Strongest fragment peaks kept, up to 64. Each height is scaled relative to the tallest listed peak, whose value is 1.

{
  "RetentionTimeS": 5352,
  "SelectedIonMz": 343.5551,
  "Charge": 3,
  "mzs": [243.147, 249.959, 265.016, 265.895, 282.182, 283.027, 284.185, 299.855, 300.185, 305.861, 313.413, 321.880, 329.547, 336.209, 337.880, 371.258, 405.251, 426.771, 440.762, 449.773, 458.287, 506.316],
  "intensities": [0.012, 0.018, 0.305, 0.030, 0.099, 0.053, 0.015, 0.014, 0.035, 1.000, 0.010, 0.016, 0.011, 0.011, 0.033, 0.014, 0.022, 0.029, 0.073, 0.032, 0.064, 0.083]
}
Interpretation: MRLRRLAL
Match probability: 0.60
Could also be: none found
Precursor neutral mass: 1027.643 Da
Interpreted peaks: 337.880: precursor-NH3+++, 371.258: y6++, 405.251: b6-NH3++, 440.762: b7-NH3++

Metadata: Organism(s): Homo sapiens. Experimental condition: material: peripheral blood mononuclear cells; clinical group: acute myeloid leukemia; extract: HLA-bound peptides (immunoprecipitation). Digestion protocol: none (no protease). Fragmentation used: CID.